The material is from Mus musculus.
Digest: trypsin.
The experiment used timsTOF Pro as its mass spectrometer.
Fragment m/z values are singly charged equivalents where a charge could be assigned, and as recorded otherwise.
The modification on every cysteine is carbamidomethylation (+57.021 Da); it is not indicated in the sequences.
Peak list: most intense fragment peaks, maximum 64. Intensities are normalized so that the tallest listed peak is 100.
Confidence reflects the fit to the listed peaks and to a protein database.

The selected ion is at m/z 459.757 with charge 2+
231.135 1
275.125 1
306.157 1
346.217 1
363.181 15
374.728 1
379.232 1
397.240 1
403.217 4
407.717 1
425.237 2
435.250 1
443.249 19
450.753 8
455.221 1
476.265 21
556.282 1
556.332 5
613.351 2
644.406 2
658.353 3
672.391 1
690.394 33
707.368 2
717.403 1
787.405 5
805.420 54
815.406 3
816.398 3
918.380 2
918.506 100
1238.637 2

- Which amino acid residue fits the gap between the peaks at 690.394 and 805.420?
  The gap equals 115.026 and corresponds to aspartate (D), which has a residue mass of 115.027.

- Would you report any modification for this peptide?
  Yes: hydroxyisobutyrylation on K3.

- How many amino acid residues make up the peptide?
  The peptide is 7 residues long.

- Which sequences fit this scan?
  LDK(hib)LGMR [very likely]

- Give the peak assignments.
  [(306.157, "y2"), (363.181, "y3"), (403.217, "y6^2"), (425.237, "b3-H2O"), (443.249, "b3"), (450.753, "precursor-H2O^2"), (476.265, "y4"), (556.332, "b4"), (613.351, "b5"), (690.394, "y5"), (787.405, "y6-H2O"), (805.420, "y6"), (918.506, "precursor")]

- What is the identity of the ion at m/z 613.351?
  m/z 613.351, ion b5, the first 5 residues (LDKLG), charge 1+.